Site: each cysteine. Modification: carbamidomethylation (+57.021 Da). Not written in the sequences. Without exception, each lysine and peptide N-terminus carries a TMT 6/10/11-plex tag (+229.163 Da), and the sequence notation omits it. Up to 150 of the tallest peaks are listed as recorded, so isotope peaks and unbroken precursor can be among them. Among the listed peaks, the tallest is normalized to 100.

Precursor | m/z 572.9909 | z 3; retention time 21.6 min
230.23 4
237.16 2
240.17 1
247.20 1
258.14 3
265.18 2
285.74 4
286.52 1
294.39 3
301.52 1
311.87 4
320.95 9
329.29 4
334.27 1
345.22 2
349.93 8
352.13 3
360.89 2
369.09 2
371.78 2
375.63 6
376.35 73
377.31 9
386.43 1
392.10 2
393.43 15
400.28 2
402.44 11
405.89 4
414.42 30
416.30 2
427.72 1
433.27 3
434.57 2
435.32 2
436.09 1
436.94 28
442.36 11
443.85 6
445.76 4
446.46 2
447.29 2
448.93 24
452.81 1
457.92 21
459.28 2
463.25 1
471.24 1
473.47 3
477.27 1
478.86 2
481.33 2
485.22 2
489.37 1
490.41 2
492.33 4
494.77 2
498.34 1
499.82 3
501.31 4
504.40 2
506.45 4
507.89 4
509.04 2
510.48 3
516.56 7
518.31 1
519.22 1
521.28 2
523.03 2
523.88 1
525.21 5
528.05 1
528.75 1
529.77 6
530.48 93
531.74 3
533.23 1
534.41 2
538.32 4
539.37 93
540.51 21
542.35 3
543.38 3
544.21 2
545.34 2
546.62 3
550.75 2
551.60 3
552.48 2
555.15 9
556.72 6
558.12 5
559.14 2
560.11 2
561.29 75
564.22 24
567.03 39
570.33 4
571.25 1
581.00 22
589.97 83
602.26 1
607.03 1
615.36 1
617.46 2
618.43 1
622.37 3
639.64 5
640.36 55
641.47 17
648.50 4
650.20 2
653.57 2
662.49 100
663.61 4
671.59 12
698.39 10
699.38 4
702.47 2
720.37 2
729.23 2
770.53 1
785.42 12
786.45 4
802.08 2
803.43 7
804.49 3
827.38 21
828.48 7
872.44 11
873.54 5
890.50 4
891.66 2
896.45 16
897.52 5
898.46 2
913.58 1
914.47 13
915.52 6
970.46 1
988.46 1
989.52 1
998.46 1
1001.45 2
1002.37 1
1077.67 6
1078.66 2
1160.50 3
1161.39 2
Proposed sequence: VIQQESYTYK, 99%
Mods: only the fixed ones | Molecular formula: C73[13C]8H127N15[15N]2O23 | Explained intensity: 71% | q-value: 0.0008 | Precursor neutral mass: 1715.951 Da | Order not shown by the fragments: none
Identified fragments:
| m/z | ion |
|---|---|
| 320.95 | y3^2+ |
| 329.29 | b1 |
| 349.93 | b4^2+ |
| 376.35 | y1 |
| 377.31 | y1 isotope |
| 402.44 | y4^2+ |
| 414.42 | b5^2+ or a2 |
| 436.94 | y5-H2O^2+ |
| 442.36 | b2 |
| 445.76 | y5^2+ |
| 448.93 | b6-H2O^2+ |
| 457.92 | b6^2+ |
| 521.28 | y2-H2O |
| 530.48 | b7-H2O^2+ |
| 539.37 | y2 |
| 540.51 | y2 isotope |
| 542.35 | a3 |
| 567.03 | parent-H2O^3+ |
| 570.33 | b3 |
| 571.25 | b3 isotope |
| 581.00 | b8-H2O^2+ |
| 589.97 | b8^2+ |
| 622.37 | y3-H2O |
| 640.36 | y3 |
| 641.47 | y3 isotope |
| 662.49 | b9-H2O^2+ |
| 671.59 | b9^2+ |
| 698.39 | b4 |
| 699.38 | b4 isotope |
| 785.42 | y4-H2O |
| 803.43 | y4 |
| 804.49 | y4 isotope |
| 827.38 | b5 |
| 828.48 | b5 isotope |
| 872.44 | y5-H2O |
| 873.54 | y5-H2O isotope |
| 890.50 | y5 |
| 891.66 | y5 isotope |
| 896.45 | b6-H2O |
| 914.47 | b6 |
| 915.52 | b6 isotope |
| 1077.67 | b7 |
| 1078.66 | b7 isotope |

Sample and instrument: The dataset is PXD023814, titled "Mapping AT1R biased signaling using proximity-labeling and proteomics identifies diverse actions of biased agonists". The sample was taken from Homo sapiens. Conditions of this sample: material: cells (streptavidin-enriched proximity-labeled proteins); genotype: doxycycline-inducible AT1R-APEX overexpression; extract: biotin-streptavidin enrichment; method: TMT multiplexed labeling, Orbitrap. Peptides were produced with trypsin as the protease. Ion dissociation was performed by CID. MS2 resolution: low (0.5 m/z tolerance).